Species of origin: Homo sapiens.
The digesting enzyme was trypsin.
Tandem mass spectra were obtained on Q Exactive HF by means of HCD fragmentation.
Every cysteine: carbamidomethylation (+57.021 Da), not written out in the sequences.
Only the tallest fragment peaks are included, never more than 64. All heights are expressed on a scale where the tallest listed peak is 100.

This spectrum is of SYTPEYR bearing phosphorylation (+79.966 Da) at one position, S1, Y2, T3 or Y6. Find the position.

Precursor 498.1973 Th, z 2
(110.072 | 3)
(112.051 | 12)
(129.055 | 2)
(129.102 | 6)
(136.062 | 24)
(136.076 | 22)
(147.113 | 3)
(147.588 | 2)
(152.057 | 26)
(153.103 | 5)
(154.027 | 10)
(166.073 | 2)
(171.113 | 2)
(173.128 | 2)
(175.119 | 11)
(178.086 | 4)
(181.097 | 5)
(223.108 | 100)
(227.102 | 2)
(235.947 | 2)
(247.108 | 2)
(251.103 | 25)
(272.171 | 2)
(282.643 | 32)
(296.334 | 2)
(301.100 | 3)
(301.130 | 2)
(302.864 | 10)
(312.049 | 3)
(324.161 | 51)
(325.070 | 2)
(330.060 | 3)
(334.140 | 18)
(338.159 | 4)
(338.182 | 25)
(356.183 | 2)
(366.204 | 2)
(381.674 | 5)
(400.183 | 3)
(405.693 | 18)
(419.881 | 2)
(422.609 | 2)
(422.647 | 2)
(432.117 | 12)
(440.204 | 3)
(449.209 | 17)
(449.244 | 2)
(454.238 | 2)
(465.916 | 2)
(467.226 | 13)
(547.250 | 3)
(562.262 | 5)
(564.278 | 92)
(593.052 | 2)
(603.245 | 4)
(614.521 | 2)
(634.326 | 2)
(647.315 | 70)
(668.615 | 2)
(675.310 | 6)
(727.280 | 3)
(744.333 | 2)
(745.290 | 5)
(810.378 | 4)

The site turns out to be T3: SYT(+79.97)PEYR. Putting the modification on T3 matches b2+ at 251.103 and y5+ at 745.290; putting it on Y2 does not. The site that agrees with b2+ at 251.103 and y5+ at 745.290 is T3 and not S1. It is T3, and not Y6, that fits y4++ at 282.643, y2+ at 338.182 and y4+ at 564.278.

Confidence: 99%
Annotation: 175.119: y1+ +R; 338.182: y2+ +Y; 467.226: y3+ +E; 564.278: y4+ +P; 282.643: y4++; 745.290: y5+ +T(+79.97); 251.103: b2+ +SY; 432.117: b3+ +T(+79.97); 547.250: y4-NH3+; 647.315: y5-H3PO4+; 727.280: y5-H2O+; 324.161: y5-H3PO4++; 810.378: y6-H3PO4+; 405.693: y6-H3PO4++; 334.140: b3-H3PO4+; 223.108: a2+; 449.209: prec-H3PO4++; 227.102: internal-PE; 136.076: imm Y